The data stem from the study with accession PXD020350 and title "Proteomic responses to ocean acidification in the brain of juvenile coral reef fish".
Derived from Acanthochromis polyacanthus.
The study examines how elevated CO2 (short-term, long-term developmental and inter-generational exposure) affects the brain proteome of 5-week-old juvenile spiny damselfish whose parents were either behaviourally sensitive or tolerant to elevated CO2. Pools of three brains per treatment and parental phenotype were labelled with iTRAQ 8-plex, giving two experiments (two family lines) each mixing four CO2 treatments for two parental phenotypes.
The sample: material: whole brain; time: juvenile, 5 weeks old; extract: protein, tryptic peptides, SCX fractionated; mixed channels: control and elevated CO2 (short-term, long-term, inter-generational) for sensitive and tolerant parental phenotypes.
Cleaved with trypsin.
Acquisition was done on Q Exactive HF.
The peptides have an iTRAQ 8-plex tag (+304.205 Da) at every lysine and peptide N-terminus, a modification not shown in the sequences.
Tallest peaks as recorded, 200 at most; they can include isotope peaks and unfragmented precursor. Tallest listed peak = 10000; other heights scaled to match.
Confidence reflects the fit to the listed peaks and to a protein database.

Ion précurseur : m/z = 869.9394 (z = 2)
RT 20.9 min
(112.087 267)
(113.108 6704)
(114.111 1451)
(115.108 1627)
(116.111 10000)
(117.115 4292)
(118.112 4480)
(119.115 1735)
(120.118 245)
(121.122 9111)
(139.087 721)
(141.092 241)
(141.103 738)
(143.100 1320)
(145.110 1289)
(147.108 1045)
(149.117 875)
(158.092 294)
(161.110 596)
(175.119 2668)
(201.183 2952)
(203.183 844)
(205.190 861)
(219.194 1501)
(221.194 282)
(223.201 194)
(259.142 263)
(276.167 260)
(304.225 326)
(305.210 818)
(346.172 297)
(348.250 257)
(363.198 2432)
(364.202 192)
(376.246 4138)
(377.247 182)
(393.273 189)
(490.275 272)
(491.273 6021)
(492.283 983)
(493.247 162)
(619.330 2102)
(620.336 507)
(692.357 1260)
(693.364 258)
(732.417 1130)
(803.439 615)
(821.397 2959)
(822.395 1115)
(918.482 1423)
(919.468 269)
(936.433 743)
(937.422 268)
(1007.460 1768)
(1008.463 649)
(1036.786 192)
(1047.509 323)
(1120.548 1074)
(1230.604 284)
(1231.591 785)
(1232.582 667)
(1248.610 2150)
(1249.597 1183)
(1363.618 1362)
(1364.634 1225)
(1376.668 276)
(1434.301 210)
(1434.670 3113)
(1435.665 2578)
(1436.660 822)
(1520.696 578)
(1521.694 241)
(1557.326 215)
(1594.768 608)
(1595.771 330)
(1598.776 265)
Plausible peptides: {"ADQIADESLESTR": 0.50, "ADQLADESLESTR": 0.50}
Observed mass: 1737.864 Da
Peak assignments, taking the likeliest candidate:
112.087	R-NH3 immonium
113.108	reporter
114.111	reporter
115.108	reporter
116.111	reporter
117.115	reporter
118.112	reporter
119.115	reporter
120.118	reporter
121.122	reporter
158.092	y1-NH3
175.119	y1
259.142	y2-NH3
276.167	y2
305.210	whole tag
346.172	y3-NH3
348.250	a1
363.198	y3
364.202	y3 13C
376.246	b1
377.247	b1 13C
491.273	b2
619.330	b3
620.336	b3 13C
692.357	y6
693.364	y6 13C
732.417	b4
803.439	b5
821.397	y7
822.395	y7 13C
918.482	b6
936.433	y8
1007.460	y9
1008.463	y9 13C
1047.509	b7
1120.548	y10
1230.604	b9-NH3
1231.591	y11-NH3
1248.610	y11
1363.618	y12
1376.668	b10